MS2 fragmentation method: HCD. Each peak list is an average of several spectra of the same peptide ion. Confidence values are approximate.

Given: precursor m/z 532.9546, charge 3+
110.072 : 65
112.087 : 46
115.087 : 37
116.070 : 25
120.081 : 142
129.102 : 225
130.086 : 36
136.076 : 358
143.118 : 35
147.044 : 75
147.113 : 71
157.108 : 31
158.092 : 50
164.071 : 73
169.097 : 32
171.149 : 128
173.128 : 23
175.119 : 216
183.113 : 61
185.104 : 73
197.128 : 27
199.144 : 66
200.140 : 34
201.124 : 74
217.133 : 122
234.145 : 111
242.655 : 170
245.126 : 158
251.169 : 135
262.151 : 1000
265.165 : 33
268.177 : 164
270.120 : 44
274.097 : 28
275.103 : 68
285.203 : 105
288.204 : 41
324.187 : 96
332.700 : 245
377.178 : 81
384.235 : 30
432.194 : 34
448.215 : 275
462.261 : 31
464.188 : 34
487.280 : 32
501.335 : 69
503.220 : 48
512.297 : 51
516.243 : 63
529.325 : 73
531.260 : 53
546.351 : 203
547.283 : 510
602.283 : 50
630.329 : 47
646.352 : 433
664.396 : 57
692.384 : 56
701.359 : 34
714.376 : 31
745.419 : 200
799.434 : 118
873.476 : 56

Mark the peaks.
175.119 y1 +R | 262.151 y2 +S | 377.178 y3 +D | 448.215 y4 +A | 547.283 y5 +V | 646.352 y6 +V | 745.419 y7 +V | 873.476 y8 +Q | 157.108 y1-H2O | 158.092 y1-NH3 | 245.126 y2-NH3 | 171.149 int. VV-CO | 199.144 int. VV | 112.087 imm(R-NH3) | 120.081 imm(F) | 136.076 imm(Y)

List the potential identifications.
KR[Dioxidation]PFYQVVVADSR (99%)